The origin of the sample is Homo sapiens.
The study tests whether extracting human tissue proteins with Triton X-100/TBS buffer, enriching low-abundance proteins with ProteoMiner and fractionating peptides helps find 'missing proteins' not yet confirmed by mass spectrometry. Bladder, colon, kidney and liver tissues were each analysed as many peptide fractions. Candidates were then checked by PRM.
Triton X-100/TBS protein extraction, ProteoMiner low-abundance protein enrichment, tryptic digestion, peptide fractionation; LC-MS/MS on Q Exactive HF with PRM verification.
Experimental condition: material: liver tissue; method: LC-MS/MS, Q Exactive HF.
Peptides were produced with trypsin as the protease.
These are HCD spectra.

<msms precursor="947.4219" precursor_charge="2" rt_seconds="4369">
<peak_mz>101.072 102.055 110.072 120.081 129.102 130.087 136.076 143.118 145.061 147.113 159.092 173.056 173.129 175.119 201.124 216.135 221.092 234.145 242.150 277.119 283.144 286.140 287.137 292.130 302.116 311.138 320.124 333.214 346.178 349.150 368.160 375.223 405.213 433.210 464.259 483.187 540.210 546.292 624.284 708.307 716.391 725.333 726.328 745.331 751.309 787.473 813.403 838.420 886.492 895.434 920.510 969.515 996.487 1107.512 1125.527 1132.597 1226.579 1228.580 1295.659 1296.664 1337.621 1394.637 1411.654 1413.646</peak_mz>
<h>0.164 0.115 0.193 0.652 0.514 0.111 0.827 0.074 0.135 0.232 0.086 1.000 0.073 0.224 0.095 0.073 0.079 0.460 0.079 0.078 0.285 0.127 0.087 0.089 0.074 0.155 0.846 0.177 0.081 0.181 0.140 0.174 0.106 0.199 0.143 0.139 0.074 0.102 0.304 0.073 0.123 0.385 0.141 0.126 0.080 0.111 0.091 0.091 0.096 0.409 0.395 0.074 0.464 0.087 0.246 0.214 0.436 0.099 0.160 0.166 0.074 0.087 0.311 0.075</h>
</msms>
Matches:
1. (+43.01)-EFYGQTETGLTC(+57.02)MVSK 99%
Modified residues: carbamylation on the N-terminus and carbamidomethylation on C12
Elemental formula: C80H124N20O29S2
Share of listed intensity explained: 73%
Backbone bonds with an ion: 15 of 15
Protein match: Acyl-coenzyme A synthetase ACSM2B, mitochondrial (ACSM2B, Q68CK6)
Location: 359-374
Organism: Homo sapiens
Observed mass: 1892.829 Da
Residues the ladder does not order: none
Assigned peaks: 147.113 y(1), 234.145 y(2), 333.214 y(3), 464.259 y(4), 624.284 y(5), 725.333 y(6), 838.420 y(7), 895.434 y(8), 996.487 y(9), 1125.527 y(10), 1226.579 y(11), 1411.654 y(13), 173.056 b(1), 320.124 b(2), 483.187 b(3), 540.210 b(4), 129.102 y(1)-H2O, 130.087 y(1)-NH3, 216.135 y(2)-H2O, 708.307 y(6)-NH3, 1107.512 y(10)-H2O, 1394.637 y(13)-NH3, 302.116 b(2)-H2O, 751.309 b(6)-H2O, 145.061 a(1), 292.130 a(2), 221.092 int(YG), 283.144 int(FY-CO), 287.137 int(GQT), 311.138 int(FY), 349.150 int(YGQ), 368.160 int(FYG), 101.072 imm(Q), 102.055 imm(E), 120.081 imm(F), 136.076 imm(Y)